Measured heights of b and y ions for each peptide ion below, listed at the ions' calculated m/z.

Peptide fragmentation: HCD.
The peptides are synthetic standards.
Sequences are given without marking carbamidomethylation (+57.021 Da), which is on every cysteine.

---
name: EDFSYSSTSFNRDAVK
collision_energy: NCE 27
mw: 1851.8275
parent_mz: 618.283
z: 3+
MZ: [147.113, 245.077, 246.181, 317.218, 468.749, 519.272, 562.788, 606.304, 687.836, 731.352, 804.886, 862.400, 1037.537, 1211.601]
relInt: [15, 17, 2, 3, 3, 7, 23, 100, 78, 73, 35, 10, 3, 2]
assignment: ["y1+", "b2+", "y2+", "y3+", "y8++", "y9++", "y10++", "y11++", "y12++", "y13++", "y14++", "y15++", "y9+", "y11+"]

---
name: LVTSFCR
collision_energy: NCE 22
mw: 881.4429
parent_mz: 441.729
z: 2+
MZ: [175.119, 213.160, 285.129, 314.207, 335.150, 335.652, 385.187, 482.218, 569.250, 670.298, 708.339, 769.366]
relInt: [2, 29, 1, 3, 2, 5, 1, 5, 11, 100, 1, 6]
assignment: ["y1+", "b2+", "y4++", "b3+", "y2+", "y5++", "y6++", "y3+", "y4+", "y5+", "b6+", "y6+"]

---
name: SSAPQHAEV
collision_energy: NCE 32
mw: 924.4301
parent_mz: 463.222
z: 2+
MZ: [118.086, 175.071, 340.672, 376.190, 455.225, 583.283, 680.336, 751.373]
relInt: [23, 37, 54, 8, 67, 8, 100, 25]
assignment: ["y1+", "b2+", "y6++", "y7++", "y4+", "y5+", "y6+", "y7+"]

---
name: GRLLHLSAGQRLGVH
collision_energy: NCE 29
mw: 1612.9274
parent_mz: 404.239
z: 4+
MZ: [156.077, 214.130, 255.145, 289.182, 312.167, 327.214, 345.724, 346.533, 355.209, 383.720, 389.240, 392.220, 397.235, 419.238, 424.759, 425.251, 429.914, 440.298, 453.269, 453.937, 462.754, 467.609, 486.960, 517.299, 519.296, 577.357, 581.352, 587.826, 680.402, 709.410, 766.432, 837.469, 924.501]
relInt: [76, 6, 3, 68, 6, 9, 15, 2, 1, 13, 13, 13, 4, 28, 3, 5, 1, 46, 2, 18, 100, 2, 9, 2, 35, 60, 3, 3, 20, 2, 12, 6, 5]
assignment: ["y1+", "b2+", "y2+", "b5++", "y3+", "b3+", "b6++", "y10+++", "y6++", "y7++", "b7++", "y11+++", "b11+++", "y8++", "b8++", "y4+", "y12+++", "b4+", "b9++", "b13+++", "y9++", "y13+++", "b14+++", "b10++", "y10++", "b5+", "y5+", "y11++", "b13++", "y6+", "y7+", "y8+", "y9+"]

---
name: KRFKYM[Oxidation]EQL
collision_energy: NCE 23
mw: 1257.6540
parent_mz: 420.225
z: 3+
MZ: [132.102, 260.160, 280.687, 285.203, 362.219, 435.736, 500.258, 560.367, 564.287, 565.787, 723.430]
relInt: [18, 1, 1, 1, 1, 5, 22, 1, 100, 3, 1]
assignment: ["y1+", "y2+", "b4++", "b2+", "b5++", "b6++", "b7++", "b4+", "b8++", "y8++", "b5+"]

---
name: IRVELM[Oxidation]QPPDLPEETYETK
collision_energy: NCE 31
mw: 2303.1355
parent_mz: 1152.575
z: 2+
MZ: [147.113, 248.160, 270.192, 377.203, 498.303, 540.266, 611.388, 641.314, 654.853, 758.423, 770.357, 882.945, 886.482, 899.399, 983.534, 996.452, 1028.998, 1079.522, 1096.033, 1109.536, 1195.614, 1224.563, 1308.698, 1321.616, 1418.669, 1534.793, 1663.836, 1693.763, 1764.884, 1927.947]
relInt: [21, 75, 9, 27, 15, 37, 11, 40, 5, 22, 19, 10, 86, 5, 10, 71, 5, 5, 6, 60, 100, 5, 77, 16, 62, 12, 11, 5, 8, 6]
assignment: ["y1+", "y2+", "b2+", "y3+", "b4+", "y4+", "b5+", "y5+", "b11++", "b6+", "y6+", "b15++", "b7+", "y7+", "b8+", "y8+", "b17++", "b18++", "y18++", "y9+", "b10+", "y10+", "b11+", "y11+", "y12+", "b13+", "b14+", "y14+", "b15+", "b16+"]

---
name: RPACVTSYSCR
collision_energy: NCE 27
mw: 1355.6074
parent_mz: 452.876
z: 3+
MZ: [175.119, 211.594, 243.118, 254.161, 292.652, 293.126, 325.198, 335.150, 336.642, 343.176, 386.692, 387.166, 422.182, 468.224, 485.229, 511.740, 584.297, 585.245, 672.277, 685.345, 772.377, 773.325, 872.393, 935.440]
relInt: [6, 1, 16, 12, 5, 6, 10, 6, 2, 45, 2, 3, 55, 1, 69, 1, 47, 47, 100, 11, 10, 41, 2, 1]
assignment: ["y1+", "y3++", "b4++", "b2+", "b5++", "y4++", "b3+", "y2+", "y5++", "b6++", "b7++", "y6++", "y3+", "b8++", "b4+", "b9++", "b5+", "y4+", "y5+", "b6+", "b7+", "y6+", "y7+", "b8+"]

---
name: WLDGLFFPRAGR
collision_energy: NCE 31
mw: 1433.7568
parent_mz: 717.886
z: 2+
MZ: [175.119, 232.140, 300.171, 303.178, 352.204, 415.198, 425.738, 472.219, 482.280, 510.791, 556.331, 568.304, 585.303, 624.846, 703.400, 732.372, 850.468, 963.552, 1020.574, 1132.594, 1135.601, 1248.685, 1260.652]
relInt: [8, 2, 4, 2, 1, 2, 2, 2, 1, 100, 6, 7, 2, 5, 5, 1, 6, 1, 2, 2, 5, 2, 3]
assignment: ["y1+", "y2+", "b2+", "y3+", "y6++", "b3+", "y7++", "b4+", "y8++", "y9++", "y5+", "y10++", "b5+", "y11++", "y6+", "b6+", "y7+", "y8+", "y9+", "b9+", "y10+", "y11+", "b11+"]

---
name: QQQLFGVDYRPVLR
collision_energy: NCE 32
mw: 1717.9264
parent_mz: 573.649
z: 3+
MZ: [175.119, 242.666, 257.124, 288.203, 320.716, 385.183, 387.271, 402.248, 459.761, 484.324, 498.267, 509.296, 537.806, 611.341, 640.425, 667.883, 731.912, 772.915, 795.941, 801.425, 803.489, 918.516, 1221.674]
relInt: [8, 1, 7, 1, 1, 2, 1, 100, 5, 7, 1, 3, 49, 62, 1, 30, 25, 1, 2, 1, 1, 1, 1]
assignment: ["y1+", "y4++", "b2+", "y2+", "y5++", "b3+", "y3+", "y6++", "y7++", "y4+", "b4+", "y8++", "y9++", "y10++", "y5+", "y11++", "y12++", "b13++", "y13++", "b7+", "y6+", "y7+", "y10+"]

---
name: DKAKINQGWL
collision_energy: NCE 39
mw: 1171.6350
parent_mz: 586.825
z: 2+
MZ: [132.102, 244.129, 315.166, 318.181, 335.698, 428.238, 443.261, 503.261, 521.277, 556.345, 617.304, 670.388, 798.447, 855.468, 858.483, 929.520]
relInt: [100, 28, 38, 25, 3, 7, 23, 2, 6, 21, 2, 10, 15, 36, 5, 8]
assignment: ["y1+", "b2+", "b3+", "y2+", "b6++", "b8++", "b4+", "y4+", "b9++", "b5+", "y5+", "b6+", "b7+", "b8+", "y7+", "y8+"]

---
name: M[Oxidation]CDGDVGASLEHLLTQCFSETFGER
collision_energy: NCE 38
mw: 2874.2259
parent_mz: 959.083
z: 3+
MZ: [175.119, 304.162, 308.073, 361.183, 423.100, 480.122, 508.251, 595.149, 609.299, 644.750, 694.217, 738.342, 822.276, 825.374, 862.907, 972.442, 1027.486, 1091.515, 1132.473, 1141.050, 1151.434, 1260.531, 1361.579, 1364.603, 1474.663, 1587.747, 1724.806, 1853.849]
relInt: [42, 3, 53, 22, 27, 8, 20, 41, 52, 7, 5, 18, 4, 49, 19, 39, 4, 13, 53, 5, 5, 42, 95, 4, 100, 44, 14, 4]
assignment: ["y1+", "y2+", "b2+", "y3+", "b3+", "b4+", "y4+", "b5+", "y5+", "b12++", "b6+", "y6+", "b8+", "y7+", "y14++", "y8+", "y17++", "y19++", "y9+", "y20++", "b11+", "y10+", "y11+", "y24++", "y12+", "y13+", "y14+", "y15+"]

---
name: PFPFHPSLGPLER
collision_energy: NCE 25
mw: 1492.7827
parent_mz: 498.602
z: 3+
MZ: [175.119, 245.128, 257.653, 286.164, 304.162, 313.658, 342.181, 362.184, 405.700, 434.748, 462.242, 489.250, 490.753, 503.277, 514.298, 539.279, 571.320, 576.812, 625.338, 660.343, 684.404, 698.872, 771.436, 868.489, 1005.548, 1152.616]
relInt: [2, 24, 1, 1, 1, 2, 1, 1, 2, 23, 1, 2, 1, 12, 3, 1, 5, 2, 100, 1, 4, 16, 3, 14, 1, 1]
assignment: ["y1+", "b2+", "y4++", "y5++", "y2+", "b5++", "b3+", "b6++", "b7++", "y8++", "b8++", "b4+", "b9++", "y9++", "y4+", "b10++", "y5+", "y10++", "y11++", "b12++", "y6+", "y12++", "y7+", "y8+", "y9+", "y10+"]

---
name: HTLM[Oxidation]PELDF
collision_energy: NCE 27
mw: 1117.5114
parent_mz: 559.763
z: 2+
MZ: [166.086, 239.114, 250.120, 281.113, 298.647, 352.198, 363.168, 394.197, 419.710, 477.223, 499.233, 620.293, 725.329, 838.413, 953.440]
relInt: [60, 6, 4, 57, 2, 7, 23, 5, 2, 2, 100, 20, 50, 47, 60]
assignment: ["y1+", "b2+", "b4++", "y2+", "b5++", "b3+", "b6++", "y3+", "b7++", "b8++", "b4+", "y5+", "b6+", "b7+", "b8+"]